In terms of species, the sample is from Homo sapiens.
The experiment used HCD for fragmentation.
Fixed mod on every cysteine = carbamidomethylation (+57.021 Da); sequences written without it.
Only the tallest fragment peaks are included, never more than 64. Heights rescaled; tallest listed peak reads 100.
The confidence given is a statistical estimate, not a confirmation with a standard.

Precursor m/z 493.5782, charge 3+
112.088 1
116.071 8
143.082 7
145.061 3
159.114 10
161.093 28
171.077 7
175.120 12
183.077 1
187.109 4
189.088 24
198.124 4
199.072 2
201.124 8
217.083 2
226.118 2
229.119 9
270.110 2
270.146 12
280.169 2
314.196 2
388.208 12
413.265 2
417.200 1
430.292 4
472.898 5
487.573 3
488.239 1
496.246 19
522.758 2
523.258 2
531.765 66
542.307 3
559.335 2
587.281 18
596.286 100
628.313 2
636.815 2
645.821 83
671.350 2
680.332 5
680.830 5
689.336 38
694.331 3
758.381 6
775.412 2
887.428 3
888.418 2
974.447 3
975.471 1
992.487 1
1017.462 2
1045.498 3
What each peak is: 175.120: y1 +R, 430.292: y3 +VR, 559.335: y4 +E, 280.169: y4^2, 775.412: y6 +SE, 388.208: y6^2, 496.246: y8^2 +SE, 531.765: y9^2 +A, 596.286: y10^2 +E, 645.821: y11^2 +V, 689.336: y12^2 +S, 189.088: b2 +TS, 417.200: b4 +VE, 488.239: b5 +A, 314.196: y2-NH3, 413.265: y3-NH3, 542.307: y4-NH3, 671.350: y5-NH3, 758.381: y6-NH3, 887.428: y7-NH3, 1045.498: y9-NH3, 522.758: y9-H2O^2, 587.281: y10-H2O^2, 636.815: y11-H2O^2, 680.332: y12-H2O^2, 680.830: y12-NH3^2, 171.077: b2-H2O, 270.146: b3-H2O, 161.093: a2, 487.573: precursor-H2O^3, 159.114: internal SV-CO, 187.109: internal SV, 199.072: internal SE-H2O, 201.124: internal VE-CO, 217.083: internal SE, 229.119: internal VE, 112.088: imm(R-NH3), 523.258: y9-H2O^2 isotope
Likeliest peptide: TSVEASESEEVRR
Reliability: 0.99
Lower-ranked matches: none
PTMs: none | Formula: C58H99N19O26 | Theoretical neutral mass: 1477.7009 Da | Bond coverage: 9 of 12 | Protein match: Calpain small subunit 2 (CAPNS2, Q96L46) | Residues: 68-80 | Taxon: Homo sapiens | Precursor neutral mass: 1477.713 Da | Residues the ladder does not order: S6-E7, S8-E9, V11-R12